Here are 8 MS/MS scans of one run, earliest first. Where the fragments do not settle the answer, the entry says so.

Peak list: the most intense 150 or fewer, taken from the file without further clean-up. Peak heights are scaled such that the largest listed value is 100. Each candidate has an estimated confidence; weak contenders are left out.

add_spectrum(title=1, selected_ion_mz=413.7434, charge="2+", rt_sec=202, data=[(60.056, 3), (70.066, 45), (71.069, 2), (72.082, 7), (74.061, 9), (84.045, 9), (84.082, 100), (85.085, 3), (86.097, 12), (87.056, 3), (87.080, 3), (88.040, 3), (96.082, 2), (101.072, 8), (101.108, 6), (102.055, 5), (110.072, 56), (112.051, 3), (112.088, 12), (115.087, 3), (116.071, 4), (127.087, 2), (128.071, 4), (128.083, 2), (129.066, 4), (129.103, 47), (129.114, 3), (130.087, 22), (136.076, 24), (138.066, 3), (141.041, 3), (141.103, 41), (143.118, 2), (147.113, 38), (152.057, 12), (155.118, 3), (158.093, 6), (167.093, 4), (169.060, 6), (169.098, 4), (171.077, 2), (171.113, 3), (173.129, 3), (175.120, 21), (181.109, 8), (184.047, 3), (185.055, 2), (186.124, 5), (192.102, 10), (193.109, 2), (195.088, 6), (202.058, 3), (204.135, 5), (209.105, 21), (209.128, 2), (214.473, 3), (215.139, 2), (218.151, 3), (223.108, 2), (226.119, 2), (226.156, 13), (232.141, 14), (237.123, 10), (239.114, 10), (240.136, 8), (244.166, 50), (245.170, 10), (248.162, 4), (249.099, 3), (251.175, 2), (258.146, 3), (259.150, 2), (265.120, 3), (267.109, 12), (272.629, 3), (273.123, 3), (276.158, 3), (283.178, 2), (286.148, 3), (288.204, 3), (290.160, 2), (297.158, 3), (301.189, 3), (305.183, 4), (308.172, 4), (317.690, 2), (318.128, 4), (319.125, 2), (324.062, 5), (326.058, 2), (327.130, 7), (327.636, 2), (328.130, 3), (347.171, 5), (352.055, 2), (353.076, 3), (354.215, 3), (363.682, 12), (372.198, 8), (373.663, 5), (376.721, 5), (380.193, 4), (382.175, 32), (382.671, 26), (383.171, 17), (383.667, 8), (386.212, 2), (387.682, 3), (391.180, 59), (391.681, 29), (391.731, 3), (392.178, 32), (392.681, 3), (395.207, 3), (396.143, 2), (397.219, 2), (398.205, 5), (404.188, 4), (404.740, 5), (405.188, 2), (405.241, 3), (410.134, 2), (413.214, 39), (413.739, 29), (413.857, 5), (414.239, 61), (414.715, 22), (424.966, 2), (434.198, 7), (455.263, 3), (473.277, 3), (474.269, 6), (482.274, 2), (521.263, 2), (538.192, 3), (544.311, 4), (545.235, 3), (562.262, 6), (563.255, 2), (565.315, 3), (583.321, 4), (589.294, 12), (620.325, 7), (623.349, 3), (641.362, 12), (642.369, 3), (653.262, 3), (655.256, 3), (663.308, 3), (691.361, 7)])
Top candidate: (+57.02)-KPAGATPK
Confidence in the match: 0.90
Not ruled out: none
Matched peaks:
- 84.08: imm. K-NH3
- 244.17: y2+
- 129.10: y1-H2O+
- 70.07: imm. P
- 147.11: y1+
- 130.09: y1-NH3+
- 226.16: y2-H2O+
- 641.36: y7+
- 245.17: y2+ isotope
- 74.06: imm. T
- 101.11: imm. K
- 404.74: p-H2O++
- 186.12: b1+
- 583.32: b6+
- 544.31: y6+
- 405.24: p-H2O++ isotope
- 642.37: y7+ isotope
- 623.35: y7-H2O+
- 455.26: y5-H2O+
- 473.28: y5+
- 85.09: imm. K-NH3 isotope
- 354.22: b3+
- 565.32: b6-H2O+
- 283.18: b2+
- 482.27: b5+
- 71.07: imm. P isotope

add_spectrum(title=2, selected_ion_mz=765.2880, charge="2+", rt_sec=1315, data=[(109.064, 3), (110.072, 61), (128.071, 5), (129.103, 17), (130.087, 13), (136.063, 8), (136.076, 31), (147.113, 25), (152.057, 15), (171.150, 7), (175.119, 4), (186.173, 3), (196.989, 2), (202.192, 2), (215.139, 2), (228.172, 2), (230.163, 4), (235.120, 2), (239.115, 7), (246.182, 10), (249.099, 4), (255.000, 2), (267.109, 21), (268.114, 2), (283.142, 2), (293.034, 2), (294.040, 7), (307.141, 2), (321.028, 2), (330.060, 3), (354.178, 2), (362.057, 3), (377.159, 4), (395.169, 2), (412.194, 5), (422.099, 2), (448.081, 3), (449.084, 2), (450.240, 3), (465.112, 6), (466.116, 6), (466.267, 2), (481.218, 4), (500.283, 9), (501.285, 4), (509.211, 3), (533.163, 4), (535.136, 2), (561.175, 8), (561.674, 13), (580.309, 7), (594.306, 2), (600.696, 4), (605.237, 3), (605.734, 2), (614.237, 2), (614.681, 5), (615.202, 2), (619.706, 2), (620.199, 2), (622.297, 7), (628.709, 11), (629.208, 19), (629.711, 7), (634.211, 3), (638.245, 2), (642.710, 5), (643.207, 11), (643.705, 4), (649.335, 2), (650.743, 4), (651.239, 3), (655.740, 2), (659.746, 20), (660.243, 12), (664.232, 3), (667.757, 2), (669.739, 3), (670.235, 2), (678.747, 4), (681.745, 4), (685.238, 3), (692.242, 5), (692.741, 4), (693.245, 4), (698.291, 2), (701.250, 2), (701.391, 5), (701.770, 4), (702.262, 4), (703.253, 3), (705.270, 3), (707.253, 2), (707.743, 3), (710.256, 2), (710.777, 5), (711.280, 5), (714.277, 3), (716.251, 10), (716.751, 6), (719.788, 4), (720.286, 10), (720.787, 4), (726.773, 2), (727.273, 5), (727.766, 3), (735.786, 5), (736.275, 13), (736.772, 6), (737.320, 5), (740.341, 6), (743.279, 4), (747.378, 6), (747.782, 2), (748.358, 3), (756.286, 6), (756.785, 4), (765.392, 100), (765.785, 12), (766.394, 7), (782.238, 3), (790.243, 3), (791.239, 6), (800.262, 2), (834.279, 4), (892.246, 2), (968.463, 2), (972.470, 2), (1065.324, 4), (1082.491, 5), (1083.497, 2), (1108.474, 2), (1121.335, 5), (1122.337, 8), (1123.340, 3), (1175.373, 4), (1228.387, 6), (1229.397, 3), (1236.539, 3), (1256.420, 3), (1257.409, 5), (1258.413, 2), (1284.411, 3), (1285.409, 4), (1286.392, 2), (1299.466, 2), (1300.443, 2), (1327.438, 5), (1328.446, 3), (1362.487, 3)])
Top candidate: HEQNIDC(+57.02)GGGYVK and an iron(III) ion in place of three protons (+52.911 Da), position not fixed by the fragments
Confidence in the match: 0.90
Not ruled out: none
Matched peaks:
- 110.07: imm. H
- 136.08: imm. Y
- 147.11: y1+
- 267.11: b2+
- 129.10: y1-H2O+
- 130.09: y1-NH3+
- 246.18: y2+
- 561.18: b10++
- 622.30: b5+
- 239.12: a2+
- 580.31: y6+
- 740.34: y7+
- 756.29: p-H2O++
- 642.71: b11++
- 1121.34: b10+
- 692.24: b12++
- 693.25: b12++ 2nd isotope
- 1285.41: b11+ isotope
- 377.16: b3-H2O+
- 481.22: a4+
- 249.10: b2-H2O+
- 692.74: b12++ isotope
- 756.79: p-H2O++ isotope
- 509.21: b4+
- 790.24: b6+
- 1284.41: b11+
- 395.17: b3+
- 594.31: a5+
- 268.11: b2+ isotope
- 228.17: y2-H2O+
- 466.27: y4+

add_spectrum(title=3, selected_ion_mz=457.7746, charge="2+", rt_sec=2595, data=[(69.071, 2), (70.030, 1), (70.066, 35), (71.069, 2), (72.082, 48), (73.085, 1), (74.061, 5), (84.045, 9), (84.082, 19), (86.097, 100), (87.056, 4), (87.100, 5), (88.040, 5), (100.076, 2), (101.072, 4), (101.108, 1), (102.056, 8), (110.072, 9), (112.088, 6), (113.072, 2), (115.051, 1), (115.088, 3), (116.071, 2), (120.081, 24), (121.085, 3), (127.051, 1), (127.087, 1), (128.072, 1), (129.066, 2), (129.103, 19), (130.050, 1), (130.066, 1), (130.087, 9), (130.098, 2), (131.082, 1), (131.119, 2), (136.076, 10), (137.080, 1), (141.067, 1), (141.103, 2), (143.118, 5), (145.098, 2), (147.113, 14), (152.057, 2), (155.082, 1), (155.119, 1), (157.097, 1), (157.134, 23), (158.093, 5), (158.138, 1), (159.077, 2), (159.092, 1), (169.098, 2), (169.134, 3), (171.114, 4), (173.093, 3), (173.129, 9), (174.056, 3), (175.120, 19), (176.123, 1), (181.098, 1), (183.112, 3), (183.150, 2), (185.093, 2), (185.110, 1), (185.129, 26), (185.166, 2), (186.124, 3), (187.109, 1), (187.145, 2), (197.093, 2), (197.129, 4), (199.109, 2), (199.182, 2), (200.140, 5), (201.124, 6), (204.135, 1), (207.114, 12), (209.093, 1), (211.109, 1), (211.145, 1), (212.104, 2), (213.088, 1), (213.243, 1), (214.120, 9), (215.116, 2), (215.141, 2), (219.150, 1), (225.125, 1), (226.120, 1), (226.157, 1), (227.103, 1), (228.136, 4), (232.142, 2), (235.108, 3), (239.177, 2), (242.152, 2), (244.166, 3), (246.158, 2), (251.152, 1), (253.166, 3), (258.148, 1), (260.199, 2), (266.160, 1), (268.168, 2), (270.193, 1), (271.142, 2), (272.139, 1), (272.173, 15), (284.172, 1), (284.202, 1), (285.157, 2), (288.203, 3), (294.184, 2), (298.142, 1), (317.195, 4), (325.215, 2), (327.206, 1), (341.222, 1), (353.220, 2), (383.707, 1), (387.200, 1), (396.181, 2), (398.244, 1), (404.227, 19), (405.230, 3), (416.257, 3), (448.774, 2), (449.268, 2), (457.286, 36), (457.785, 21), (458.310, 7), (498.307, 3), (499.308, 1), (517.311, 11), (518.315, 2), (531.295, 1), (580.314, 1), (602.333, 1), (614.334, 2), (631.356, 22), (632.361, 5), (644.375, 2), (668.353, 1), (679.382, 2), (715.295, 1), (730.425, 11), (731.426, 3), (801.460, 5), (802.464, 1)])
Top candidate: LAVNISAAR
Confidence in the match: 0.99
Not ruled out: none
Matched peaks:
- 86.10: imm. L/I
- 72.08: imm. V
- 185.13: b2+
- 157.13: a2+
- 631.36: y6+
- 175.12: y1+
- 404.23: y4+
- 517.31: y5+
- 730.43: y7+
- 173.13: internal IS-CO
- 214.12: internal VN
- 201.12: internal IS
- 112.09: imm. R-NH3
- 143.12: internal AV-CO
- 632.36: y6+ isotope
- 200.14: internal NI-CO
- 158.09: y1-NH3+
- 87.10: imm. L/I isotope
- 801.46: y8+
- 317.20: y3+
- 87.06: imm. N
- 228.14: internal NI
- 171.11: internal AV
- 731.43: y7+ isotope
- 183.11: internal IS-H2O
- 186.12: internal VN-CO
- 405.23: y4+ isotope
- 614.33: y6-NH3+
- 449.27: p-NH3++
- 159.08: internal SA
- 448.77: p-H2O++
- 246.16: y2+
- 518.32: y5+ isotope
- 285.16: internal AVN
- 158.14: a2+ isotope
- 73.09: imm. V isotope
- 398.24: b4+
- 284.20: b3+
- 802.46: y8+ isotope
- 141.07: internal SA-H2O
- 176.12: y1+ isotope
- 131.08: internal SA-CO
- 327.21: internal VNI
- 387.20: y4-NH3+

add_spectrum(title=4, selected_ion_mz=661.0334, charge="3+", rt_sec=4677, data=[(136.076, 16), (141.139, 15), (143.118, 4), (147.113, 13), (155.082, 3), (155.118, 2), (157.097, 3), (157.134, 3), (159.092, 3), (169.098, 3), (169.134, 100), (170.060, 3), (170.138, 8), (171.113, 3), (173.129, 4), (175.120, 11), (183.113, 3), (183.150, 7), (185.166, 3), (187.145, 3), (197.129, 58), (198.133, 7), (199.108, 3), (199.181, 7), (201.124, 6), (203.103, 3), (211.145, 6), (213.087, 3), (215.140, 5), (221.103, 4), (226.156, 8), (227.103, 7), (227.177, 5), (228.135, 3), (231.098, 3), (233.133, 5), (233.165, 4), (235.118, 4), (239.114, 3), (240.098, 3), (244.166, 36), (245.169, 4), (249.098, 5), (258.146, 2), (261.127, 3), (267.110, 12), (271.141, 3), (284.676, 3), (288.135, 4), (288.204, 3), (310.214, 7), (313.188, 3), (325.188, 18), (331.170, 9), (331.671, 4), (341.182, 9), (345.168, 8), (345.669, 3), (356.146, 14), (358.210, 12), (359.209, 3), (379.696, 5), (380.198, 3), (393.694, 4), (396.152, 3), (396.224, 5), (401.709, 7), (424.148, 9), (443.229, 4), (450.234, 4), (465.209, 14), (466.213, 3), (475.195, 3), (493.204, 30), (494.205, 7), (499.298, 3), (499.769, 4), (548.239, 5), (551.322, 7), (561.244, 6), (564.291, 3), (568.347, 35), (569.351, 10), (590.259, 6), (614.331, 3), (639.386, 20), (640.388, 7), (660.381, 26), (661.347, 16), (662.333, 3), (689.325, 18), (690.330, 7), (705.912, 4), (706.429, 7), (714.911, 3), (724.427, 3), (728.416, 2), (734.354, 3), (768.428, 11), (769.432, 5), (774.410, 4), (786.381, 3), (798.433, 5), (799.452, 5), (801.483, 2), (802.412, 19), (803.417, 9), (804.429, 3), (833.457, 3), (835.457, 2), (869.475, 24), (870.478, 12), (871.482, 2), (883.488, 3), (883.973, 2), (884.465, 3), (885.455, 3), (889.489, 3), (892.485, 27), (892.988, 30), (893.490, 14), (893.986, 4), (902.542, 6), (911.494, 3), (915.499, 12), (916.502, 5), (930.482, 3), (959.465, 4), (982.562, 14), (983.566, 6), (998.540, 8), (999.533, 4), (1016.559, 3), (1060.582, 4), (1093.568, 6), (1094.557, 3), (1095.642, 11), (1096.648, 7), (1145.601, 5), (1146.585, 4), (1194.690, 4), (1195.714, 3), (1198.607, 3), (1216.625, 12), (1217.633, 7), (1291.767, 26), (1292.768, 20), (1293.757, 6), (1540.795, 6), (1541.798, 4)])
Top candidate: no peptide assigned

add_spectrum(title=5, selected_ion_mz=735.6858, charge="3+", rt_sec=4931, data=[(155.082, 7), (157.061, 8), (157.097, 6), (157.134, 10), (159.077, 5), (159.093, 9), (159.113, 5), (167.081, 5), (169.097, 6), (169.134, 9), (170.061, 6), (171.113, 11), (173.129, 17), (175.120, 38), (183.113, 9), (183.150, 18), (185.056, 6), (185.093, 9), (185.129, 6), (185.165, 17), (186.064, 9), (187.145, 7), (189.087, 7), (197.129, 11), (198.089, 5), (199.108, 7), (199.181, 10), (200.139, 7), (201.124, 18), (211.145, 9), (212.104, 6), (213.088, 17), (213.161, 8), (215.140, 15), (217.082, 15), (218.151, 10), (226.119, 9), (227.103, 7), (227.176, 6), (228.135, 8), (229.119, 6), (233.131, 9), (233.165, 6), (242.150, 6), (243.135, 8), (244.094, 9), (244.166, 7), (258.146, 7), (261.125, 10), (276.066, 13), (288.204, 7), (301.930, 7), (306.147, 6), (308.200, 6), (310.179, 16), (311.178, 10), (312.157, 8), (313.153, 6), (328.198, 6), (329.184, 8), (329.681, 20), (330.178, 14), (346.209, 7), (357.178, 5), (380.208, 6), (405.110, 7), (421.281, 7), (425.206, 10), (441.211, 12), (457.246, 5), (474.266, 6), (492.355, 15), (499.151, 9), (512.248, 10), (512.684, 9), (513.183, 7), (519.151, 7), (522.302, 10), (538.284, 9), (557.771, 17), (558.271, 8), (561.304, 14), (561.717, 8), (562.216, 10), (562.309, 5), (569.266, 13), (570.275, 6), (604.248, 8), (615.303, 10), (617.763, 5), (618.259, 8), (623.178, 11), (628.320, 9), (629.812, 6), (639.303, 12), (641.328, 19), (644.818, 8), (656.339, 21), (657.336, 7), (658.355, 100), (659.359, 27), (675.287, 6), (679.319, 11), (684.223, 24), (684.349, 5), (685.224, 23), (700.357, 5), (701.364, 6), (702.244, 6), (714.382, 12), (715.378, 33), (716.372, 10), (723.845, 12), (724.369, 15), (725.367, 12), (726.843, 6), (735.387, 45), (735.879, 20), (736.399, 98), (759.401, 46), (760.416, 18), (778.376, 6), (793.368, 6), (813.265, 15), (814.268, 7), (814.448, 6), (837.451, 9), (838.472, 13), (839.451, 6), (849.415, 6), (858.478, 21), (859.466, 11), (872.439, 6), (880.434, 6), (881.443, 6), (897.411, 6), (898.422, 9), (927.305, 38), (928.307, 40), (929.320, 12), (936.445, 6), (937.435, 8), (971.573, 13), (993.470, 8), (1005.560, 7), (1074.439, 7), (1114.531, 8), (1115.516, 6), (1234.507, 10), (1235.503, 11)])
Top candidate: AAYPDLENPPLLVTPSQQAK + an iron(III) ion in place of three protons (+52.911 Da) (site open)
Confidence in the match: 0.90
Not ruled out: none
Matched peaks:
- 658.36: y6+
- 759.40: y7+
- 928.31: b8+ isotope
- 927.31: b8+
- 659.36: y6+ isotope
- 684.22: b6+
- 858.48: y8+
- 329.68: y6++
- 641.33: y6-NH3+
- 201.12: y2-NH3+
- 813.27: b7+
- 561.30: y5+
- 441.21: internal PSQQ
- 1235.50: b11+ isotope
- 218.15: y2+
- 512.25: internal PSQQA
- 1234.51: b11+
- 329.18: y3-NH3+
- 346.21: y3+
- 200.14: y2-H2O+
- 421.28: internal PPLL
- 814.27: b7+ isotope
- 306.15: b3+
- 474.27: y4+
- 328.20: y3-H2O+
- 313.15: internal PSQ
- 380.21: y7++
- 308.20: internal PPL
- 562.31: y5+ isotope
- 357.18: internal LEN
- 457.25: y4-NH3+

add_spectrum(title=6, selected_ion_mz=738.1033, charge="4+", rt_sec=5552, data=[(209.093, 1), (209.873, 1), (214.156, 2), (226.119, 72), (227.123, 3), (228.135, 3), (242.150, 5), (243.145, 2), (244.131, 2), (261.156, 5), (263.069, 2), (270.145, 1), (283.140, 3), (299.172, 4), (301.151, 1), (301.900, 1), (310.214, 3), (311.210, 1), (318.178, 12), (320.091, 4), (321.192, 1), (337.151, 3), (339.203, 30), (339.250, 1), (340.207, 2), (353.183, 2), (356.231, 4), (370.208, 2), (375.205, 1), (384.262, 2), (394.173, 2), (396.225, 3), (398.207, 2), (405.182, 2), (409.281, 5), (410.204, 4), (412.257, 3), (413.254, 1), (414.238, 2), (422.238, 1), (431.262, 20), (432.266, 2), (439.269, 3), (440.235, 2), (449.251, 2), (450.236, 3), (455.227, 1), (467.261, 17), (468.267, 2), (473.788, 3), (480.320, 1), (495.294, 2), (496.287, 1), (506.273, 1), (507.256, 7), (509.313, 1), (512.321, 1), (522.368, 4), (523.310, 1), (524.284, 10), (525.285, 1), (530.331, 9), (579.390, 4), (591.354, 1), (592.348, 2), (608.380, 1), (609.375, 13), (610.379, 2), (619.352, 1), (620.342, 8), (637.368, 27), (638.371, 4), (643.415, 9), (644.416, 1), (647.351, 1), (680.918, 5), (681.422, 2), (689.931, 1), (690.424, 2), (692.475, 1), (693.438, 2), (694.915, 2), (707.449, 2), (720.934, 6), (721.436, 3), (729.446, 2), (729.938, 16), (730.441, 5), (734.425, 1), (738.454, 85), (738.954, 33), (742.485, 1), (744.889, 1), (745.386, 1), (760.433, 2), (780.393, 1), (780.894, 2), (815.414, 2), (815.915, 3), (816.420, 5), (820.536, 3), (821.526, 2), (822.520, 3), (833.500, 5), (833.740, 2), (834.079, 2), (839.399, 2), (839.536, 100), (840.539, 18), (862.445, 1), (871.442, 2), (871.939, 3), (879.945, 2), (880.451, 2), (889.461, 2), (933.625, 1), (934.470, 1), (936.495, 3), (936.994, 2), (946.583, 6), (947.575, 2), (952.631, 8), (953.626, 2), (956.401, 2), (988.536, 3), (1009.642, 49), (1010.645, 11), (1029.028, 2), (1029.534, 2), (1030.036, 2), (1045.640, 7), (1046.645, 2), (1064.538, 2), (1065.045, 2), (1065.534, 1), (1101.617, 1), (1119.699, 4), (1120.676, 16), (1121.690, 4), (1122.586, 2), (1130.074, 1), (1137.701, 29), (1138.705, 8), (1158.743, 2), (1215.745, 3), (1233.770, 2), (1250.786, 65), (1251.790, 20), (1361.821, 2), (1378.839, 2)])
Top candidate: DM(+15.99)GLQEMAGQLQAATHQGLHFIDQHR with an M+1 precursor
Confidence in the match: 0.90
Not ruled out: none
Matched peaks:
- 524.28: y8-H2O++
- 816.42: y14++ isotope
- 320.09: b3+
- 815.92: y14++
- 936.50: y16++
- 871.94: y15-NH3++ isotope
- 440.24: y3+
- 263.07: b2+
- 936.99: y16++ isotope
- 871.44: y15-NH3++
- 880.45: y15++ isotope
- 839.40: y22+++
- 1065.05: y19++ isotope
- 1029.53: y18++ isotope
- 879.95: y15++
- 815.41: y6+
- 1030.04: y18++ 2nd isotope
- 1064.54: y19++
- 1122.59: y9+
- 1029.03: y18++
- 780.89: y13++ isotope
- 1130.07: y20++
- 780.39: y13++
- 934.47: y7-H2O+
- 745.39: y12++ isotope
- 744.89: y12++

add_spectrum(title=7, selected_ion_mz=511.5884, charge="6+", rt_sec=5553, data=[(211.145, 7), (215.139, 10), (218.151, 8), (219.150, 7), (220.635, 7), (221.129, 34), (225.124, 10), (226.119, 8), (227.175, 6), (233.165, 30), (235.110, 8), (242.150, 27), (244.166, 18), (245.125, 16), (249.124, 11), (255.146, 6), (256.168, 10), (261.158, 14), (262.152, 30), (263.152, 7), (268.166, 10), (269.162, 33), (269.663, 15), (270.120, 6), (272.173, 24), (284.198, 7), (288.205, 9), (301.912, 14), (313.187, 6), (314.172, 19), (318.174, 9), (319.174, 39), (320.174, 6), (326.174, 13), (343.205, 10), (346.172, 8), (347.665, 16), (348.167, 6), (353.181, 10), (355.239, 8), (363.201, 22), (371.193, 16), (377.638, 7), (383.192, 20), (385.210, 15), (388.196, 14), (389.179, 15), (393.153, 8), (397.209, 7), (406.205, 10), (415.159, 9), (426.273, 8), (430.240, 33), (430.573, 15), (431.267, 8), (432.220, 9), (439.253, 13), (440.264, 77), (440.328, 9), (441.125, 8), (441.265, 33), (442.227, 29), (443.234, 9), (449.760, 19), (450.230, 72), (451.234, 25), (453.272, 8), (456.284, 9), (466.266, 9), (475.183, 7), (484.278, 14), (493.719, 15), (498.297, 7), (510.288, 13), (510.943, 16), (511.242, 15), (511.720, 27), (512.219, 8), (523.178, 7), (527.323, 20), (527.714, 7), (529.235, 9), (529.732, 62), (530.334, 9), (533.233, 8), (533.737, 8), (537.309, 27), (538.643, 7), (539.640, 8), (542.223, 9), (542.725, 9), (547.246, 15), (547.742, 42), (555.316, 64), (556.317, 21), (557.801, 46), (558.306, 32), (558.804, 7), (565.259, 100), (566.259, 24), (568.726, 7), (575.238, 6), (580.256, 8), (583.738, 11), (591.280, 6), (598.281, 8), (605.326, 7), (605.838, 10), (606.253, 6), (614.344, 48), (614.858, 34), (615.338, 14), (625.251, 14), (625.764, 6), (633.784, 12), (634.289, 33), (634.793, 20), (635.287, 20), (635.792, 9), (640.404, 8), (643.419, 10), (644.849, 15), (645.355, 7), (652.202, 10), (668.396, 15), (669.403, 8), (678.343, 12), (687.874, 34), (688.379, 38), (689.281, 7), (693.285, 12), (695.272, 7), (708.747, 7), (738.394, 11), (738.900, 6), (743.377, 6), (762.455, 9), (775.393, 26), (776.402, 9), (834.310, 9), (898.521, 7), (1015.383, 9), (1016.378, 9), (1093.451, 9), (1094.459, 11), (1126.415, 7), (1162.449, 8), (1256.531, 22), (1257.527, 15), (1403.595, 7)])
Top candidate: LQEGYDHSYYFIATFITDHIRHHAK with an M+2 precursor
Confidence in the match: 0.90
Not ruled out: none
Matched peaks:
- 614.34: y10++
- 557.80: y9++
- 688.38: y11++ isotope
- 687.87: y11++
- 558.31: y9++ isotope
- 242.15: b2+
- 1256.53: b10+
- 449.76: y7++
- 371.19: b3+
- 1257.53: b10+ isotope
- 693.29: b11-H2O++
- 1094.46: b9+ isotope
- 738.39: y12++
- 353.18: b3-H2O+
- 225.12: b2-NH3+
- 605.84: y10-NH3++
- 1093.45: b9+
- 218.15: y2+
- 1403.60: b11+
- 558.80: y9++ 2nd isotope
- 898.52: y7+
- 605.33: y10-H2O++
- 689.28: b6-NH3+
- 738.90: y12++ isotope
- 591.28: b5+

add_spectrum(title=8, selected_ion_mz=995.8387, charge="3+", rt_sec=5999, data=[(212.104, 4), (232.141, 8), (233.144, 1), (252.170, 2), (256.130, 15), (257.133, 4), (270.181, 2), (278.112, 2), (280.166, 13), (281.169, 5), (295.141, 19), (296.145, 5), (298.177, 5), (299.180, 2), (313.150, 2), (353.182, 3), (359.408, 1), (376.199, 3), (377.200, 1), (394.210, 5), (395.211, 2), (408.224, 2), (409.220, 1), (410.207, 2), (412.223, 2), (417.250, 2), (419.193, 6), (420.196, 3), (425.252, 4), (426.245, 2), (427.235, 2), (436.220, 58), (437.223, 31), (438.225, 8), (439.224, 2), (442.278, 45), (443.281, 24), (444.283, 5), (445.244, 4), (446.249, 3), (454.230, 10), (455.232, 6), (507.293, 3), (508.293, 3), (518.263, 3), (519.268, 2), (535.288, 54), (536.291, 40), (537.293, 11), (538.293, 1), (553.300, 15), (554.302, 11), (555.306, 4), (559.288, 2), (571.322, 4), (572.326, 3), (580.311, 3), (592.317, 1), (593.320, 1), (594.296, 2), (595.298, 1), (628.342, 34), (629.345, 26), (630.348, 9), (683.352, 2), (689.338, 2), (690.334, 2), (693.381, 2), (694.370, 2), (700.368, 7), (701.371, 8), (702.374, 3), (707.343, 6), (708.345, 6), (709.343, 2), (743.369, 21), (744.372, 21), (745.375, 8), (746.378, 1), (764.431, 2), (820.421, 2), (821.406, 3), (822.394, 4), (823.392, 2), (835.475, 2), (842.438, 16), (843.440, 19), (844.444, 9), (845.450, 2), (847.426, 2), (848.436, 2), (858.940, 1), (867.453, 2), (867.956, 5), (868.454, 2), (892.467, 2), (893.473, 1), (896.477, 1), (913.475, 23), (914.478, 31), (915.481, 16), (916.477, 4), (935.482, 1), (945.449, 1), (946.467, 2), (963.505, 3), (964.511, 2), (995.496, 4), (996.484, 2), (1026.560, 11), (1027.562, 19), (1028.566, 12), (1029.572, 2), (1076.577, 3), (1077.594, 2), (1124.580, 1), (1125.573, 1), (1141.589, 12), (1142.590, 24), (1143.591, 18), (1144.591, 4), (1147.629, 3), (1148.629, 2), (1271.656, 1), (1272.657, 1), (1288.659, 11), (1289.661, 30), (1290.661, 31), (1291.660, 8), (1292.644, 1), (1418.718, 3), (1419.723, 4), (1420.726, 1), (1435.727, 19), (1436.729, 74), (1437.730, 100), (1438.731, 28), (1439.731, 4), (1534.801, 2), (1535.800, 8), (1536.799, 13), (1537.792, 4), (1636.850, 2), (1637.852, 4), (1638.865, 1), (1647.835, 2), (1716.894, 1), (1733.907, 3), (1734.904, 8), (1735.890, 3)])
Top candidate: IMSGNM(+15.99)TLVDELSGMQLAIQAAISQAFK with an M+2 precursor
Confidence in the match: 0.25
Not ruled out: IM(+15.99)SGNMTLVDELSGMQLAIQAAISQAFK with an M+2 precursor 0.05; other 0.70
Matched peaks for the leading candidate:
- 1289.66: y24-NH3++
- 1435.73: y27++
- 1147.63: y11+
- 580.31: y5+
- 1148.63: y11+ isotope
- 835.48: y8+
- 693.38: y6+
- 764.43: y7+
- 945.45: b9-H2O+

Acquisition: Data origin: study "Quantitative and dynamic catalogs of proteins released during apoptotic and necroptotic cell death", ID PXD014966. Taxon: Homo sapiens. The study maps proteins released by human myeloid cells undergoing TNF-induced apoptosis or necroptosis using label-free proteomics in time-course experiments. These runs are total proteomes of cells treated with vehicle, a caspase inhibitor, or TNF plus a SMAC mimetic for 1 to 7 hours. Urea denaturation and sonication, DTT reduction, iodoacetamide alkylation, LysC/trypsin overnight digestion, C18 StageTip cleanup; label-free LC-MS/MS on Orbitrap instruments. Recorded for this sample: time: 1 h; method: label-free. The protein sample was treated with trypsin for digestion. Fragmentation mode: HCD.